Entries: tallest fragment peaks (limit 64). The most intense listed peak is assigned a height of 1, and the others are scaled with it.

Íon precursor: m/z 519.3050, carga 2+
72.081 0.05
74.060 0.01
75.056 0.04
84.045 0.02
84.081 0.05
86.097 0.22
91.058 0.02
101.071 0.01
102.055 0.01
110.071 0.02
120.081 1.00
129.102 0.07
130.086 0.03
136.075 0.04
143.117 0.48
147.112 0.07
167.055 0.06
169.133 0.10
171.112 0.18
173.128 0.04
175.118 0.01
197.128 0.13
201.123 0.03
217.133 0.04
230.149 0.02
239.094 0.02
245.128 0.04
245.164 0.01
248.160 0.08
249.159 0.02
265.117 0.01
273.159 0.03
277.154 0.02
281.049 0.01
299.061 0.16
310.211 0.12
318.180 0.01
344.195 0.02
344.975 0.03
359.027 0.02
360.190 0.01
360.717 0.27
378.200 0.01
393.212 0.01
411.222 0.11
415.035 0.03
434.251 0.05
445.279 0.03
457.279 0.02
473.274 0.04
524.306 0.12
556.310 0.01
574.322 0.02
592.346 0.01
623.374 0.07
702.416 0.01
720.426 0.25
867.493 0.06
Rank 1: GIFPVLYTK
Confidence: 99%
Calculated monoisotopic mass: 1036.5957 Da | Precursor error: -0.3 ppm | Matched intensity: 86% | Protein's organism: Sparus aurata | Observed mass: 1036.595 Da
Fragment ions: immonium V (72.081); immonium T (74.060); immonium K-17 (84.081); immonium L/I (86.097); immonium F (120.081); y1-18 (129.102); y1-17 (130.086); immonium Y (136.075); a2 (143.117); y1 (147.112); internal PV-28 (169.133); b2 (171.112); internal PV (197.128); internal FP-28 (217.133); y2-18 (230.149); internal FP (245.128); y2 (248.160); internal LY-28 (249.159); internal YT (265.117); internal LY (277.154); internal PVL (310.211); b3 (318.180); internal FPV (344.195); internal LYT-18 (360.190); y6^2 (360.717); internal LYT (378.200); y3-18 (393.212); y3 (411.222); y7^2 (434.251); internal IFPV (457.279); internal PVLY (473.274); y4 (524.306); internal PVLYT (574.322); y5 (623.374); y6-18 (702.416); y6 (720.426); y7 (867.493)

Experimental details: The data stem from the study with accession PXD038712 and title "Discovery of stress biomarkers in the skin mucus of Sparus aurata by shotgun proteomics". The sample was sourced from Sparus aurata. Conditions of this sample: material: skin mucus; treatment: repeated net-handling. Proteolytic enzyme: trypsin. The instrument in this experiment was Q Exactive.